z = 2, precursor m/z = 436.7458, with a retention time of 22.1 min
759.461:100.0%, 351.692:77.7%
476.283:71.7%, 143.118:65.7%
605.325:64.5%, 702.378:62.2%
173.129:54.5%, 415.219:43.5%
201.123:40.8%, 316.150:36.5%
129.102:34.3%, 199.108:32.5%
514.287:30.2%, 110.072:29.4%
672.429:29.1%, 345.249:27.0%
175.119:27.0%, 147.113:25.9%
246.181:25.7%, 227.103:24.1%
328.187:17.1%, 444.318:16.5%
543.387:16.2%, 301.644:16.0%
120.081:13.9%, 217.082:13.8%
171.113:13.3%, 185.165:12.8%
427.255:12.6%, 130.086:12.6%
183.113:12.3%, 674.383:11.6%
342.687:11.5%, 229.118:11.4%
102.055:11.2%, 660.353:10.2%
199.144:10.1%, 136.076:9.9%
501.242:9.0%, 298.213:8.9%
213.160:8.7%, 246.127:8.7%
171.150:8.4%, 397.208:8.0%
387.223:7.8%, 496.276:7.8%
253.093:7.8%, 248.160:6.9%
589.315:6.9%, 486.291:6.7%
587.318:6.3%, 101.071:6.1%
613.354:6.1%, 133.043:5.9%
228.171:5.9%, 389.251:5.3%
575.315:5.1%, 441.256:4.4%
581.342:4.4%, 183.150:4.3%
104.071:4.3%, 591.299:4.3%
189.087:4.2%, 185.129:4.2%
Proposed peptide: GIPESLTR
Certainty: 0.98
Mods: none
Molecular formula: C37H65N11O13
Matched intensity: 33%
Bond coverage: 5 of 7
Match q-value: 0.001
Precursor neutral mass: 871.477 Da
Fragment matches: y1 (175.119), y3 (389.251), y4 (476.283), y5 (605.325), y6 (702.378), y6²⁺ (351.692), b2 (171.113), b4 (397.208), y5-H2O (587.318), y6-H2O²⁺ (342.687), a2 (143.118), imm(E) (102.055)

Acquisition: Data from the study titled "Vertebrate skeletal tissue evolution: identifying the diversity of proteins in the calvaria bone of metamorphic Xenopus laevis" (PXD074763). The sample derives from Xenopus laevis. Sample conditions: material: calvaria bone (frontoparietal); time: stage NF60 (metamorphic tadpole). The enzyme used for digestion was trypsin. The mass spectrometer used was Q Exactive HF-X, with HCD as the fragmentation method.